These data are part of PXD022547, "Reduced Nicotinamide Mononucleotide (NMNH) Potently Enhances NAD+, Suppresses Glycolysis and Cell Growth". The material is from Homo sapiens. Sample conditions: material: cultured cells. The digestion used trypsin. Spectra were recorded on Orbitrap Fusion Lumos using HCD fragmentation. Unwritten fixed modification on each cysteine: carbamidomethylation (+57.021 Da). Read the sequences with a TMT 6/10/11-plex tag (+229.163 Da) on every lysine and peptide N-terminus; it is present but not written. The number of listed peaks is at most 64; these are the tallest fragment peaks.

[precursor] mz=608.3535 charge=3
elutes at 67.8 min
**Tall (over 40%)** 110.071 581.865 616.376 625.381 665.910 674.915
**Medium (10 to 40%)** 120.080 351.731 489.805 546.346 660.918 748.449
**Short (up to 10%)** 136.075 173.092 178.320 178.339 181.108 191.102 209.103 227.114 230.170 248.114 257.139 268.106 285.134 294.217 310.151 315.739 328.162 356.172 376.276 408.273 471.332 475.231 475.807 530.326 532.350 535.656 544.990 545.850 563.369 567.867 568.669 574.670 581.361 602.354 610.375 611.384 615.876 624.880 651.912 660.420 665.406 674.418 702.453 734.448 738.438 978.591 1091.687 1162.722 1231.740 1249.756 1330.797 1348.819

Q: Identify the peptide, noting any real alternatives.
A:
1. KDLYLASVFHAT: 0.99

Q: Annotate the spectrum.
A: 110.071 [immonium H] | 120.080 [immonium F] | 136.075 [immonium Y] | 173.092 [y2-H2O] | 181.108 [internal HA-CO] | 191.102 [y2] | 209.103 [internal HA] | 230.170 [cleaved tag] | 257.139 [internal FH-CO] | 285.134 [internal FH] | 294.217 [b1++] | 310.151 [y3-H2O] | 328.162 [y3] | 351.731 [b2++] | 356.172 [internal FHA] | 408.273 [b3++] | 475.231 [y4] | 489.805 [b4++] | 546.346 [b5++] | 581.865 [b6++] | 602.354 [p-H2O+++] | 616.376 [b7-H2O++] | 625.381 [b7++] | 665.910 [b8-H2O++] | 674.915 [b8++] | 702.453 [b2] | 748.449 [b9++] | 1091.687 [b5] | 1162.722 [b6] | 1231.740 [b7-H2O] | 1249.756 [b7] | 1348.819 [b8]

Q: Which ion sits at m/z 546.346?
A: The peak at m/z 546.346 is assigned to b5++, which represents the first 5 residues (KDLYL), charge 2+.

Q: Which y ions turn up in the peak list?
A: y2, y3 and y4.

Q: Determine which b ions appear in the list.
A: b1, b2, b3, b4, b5, b6, b7, b8 and b9.